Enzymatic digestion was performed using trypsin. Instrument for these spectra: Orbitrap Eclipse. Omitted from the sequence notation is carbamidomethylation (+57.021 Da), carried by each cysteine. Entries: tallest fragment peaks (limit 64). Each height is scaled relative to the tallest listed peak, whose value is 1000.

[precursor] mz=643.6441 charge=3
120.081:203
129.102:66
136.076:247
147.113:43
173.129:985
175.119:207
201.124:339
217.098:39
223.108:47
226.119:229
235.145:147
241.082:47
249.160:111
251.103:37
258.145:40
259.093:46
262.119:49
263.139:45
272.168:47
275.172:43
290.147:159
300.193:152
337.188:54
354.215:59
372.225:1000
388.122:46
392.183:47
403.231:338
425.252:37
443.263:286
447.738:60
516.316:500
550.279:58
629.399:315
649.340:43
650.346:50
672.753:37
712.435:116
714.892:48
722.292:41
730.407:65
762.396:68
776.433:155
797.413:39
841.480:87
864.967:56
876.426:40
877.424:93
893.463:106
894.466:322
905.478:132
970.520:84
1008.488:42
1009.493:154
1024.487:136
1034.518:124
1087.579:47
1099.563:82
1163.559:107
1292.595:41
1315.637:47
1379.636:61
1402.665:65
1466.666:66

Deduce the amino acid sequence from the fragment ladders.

Taking the precursor at m/z 643.6441 with its charge of 3+, we get a neutral mass of 1927.910 Da.

The y series goes from the C-terminus, and its starting value is water plus a proton (19.018):
y1 175.119: +156.101 = R
y2 290.147: +115.028 = D
y3 403.231: +113.084 = L/I
y4 516.316: +113.085 = L/I
y5 629.399: +113.083 = L/I
y6 776.433: +147.034 = M(+15.99)
y7 905.478: +129.045 = E
y8 1034.518: +129.040 = E
y9 1163.559: +129.041 = E
y10 1292.595: +129.036 = E
y11 1379.636: +87.041 = S
y12 1466.666: +87.030 = S
The whole peptide (MH+) lies 462.25 above the last y ion, matching a gap that this step does not resolve

Series: b; read from: N-terminus; start: a proton (1.007):
b2 201.124: +200.117 = maybe L/I + S, or T + V; order not shown
b3 300.193: +99.069 = V

Given the precursor mass, the b ion at 300.193 and the y ion at 1466.666 break bonds that are 163.07 apart: Y

The steps fix [gap 200.117]VYSSEEEEM[+15.9949]LLLDR, where a mass stands for residues that they leave open. Read L as L or I.

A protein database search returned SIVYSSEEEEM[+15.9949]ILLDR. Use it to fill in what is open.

SI accounts for the 200.117 gap (calc. 200.116).
The peptide's calculated mass is 1927.908 Da.

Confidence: 99%
Peak labels: y1 175.119, y2 290.147, y3 403.231, y4 516.316, y5 629.399, y6 776.433, y7 905.478, y8 1034.518, y9 1163.559, y10 1292.595, y11 1379.636, y12 1466.666, b2 201.124, b3 300.193, y6-CH4SO 712.435, y7-CH4SO 841.480, y8-CH4SO 970.520, y9-CH4SO 1099.563, y11-CH4SO 1315.637, y12-CH4SO 1402.665, a2 173.129, int. YS-CO 223.108, int. VY-CO 235.145, int. EE-H2O 241.082, int. YS 251.103, int. EE 259.093, int. VY 263.139, immonium Y 136.076